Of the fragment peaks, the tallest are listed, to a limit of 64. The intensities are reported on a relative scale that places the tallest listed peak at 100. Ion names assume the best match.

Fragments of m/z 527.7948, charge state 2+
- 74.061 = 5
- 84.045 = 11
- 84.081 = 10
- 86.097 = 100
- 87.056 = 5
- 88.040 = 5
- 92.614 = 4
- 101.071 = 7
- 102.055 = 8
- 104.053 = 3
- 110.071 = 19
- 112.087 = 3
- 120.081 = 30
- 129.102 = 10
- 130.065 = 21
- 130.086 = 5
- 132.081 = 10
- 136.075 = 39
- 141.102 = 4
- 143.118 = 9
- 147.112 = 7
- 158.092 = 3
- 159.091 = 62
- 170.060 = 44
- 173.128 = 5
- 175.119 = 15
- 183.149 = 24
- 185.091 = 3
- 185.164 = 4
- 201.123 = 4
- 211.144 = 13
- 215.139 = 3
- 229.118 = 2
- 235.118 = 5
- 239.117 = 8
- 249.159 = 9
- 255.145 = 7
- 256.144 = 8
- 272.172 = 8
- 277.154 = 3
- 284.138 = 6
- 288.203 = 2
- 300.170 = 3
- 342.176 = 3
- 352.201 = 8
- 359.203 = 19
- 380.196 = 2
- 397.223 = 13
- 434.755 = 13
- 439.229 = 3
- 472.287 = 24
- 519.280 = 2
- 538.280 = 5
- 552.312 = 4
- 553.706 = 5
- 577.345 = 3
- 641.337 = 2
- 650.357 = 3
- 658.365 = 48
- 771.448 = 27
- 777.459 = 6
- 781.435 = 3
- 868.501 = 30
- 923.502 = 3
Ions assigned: 86.097 is immonium L/I, 112.087 is immonium R-NH3, 158.092 is y1-NH3, 159.091 is immonium W, 173.128 is internal LS-CO, 175.119 is y1, 183.149 is internal PL-CO, 185.091 is internal SP, 201.123 is internal LS, 211.144 is internal PL, 255.145 is y2-NH3, 256.144 is a2, 272.172 is y2, 284.138 is b2, 300.170 is internal LW, 342.176 is y3-NH3, 359.203 is y3, 397.223 is b3, 434.755 is y7^2+, 472.287 is y4, 519.280 is precursor-NH3^2+, 641.337 is y5-NH3, 658.365 is y5, 771.448 is y6, 868.501 is y7
Candidate: WPLWLSPR (fairly confident); alternatively WPLWISPR (doubtful)
Mass alone cannot separate the I and L versions.
Mods: none | Elemental formula: C53H75N13O10 | Calculated monoisotopic mass: 1053.5760 Da | Intensity explained: 57%

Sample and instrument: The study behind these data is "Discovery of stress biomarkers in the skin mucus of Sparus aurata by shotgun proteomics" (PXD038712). Sample: Sparus aurata. Conditions of this sample: material: skin mucus; treatment: hypoxia. Peptides were generated by digestion with trypsin. What were the spectra measured on? Q Exactive.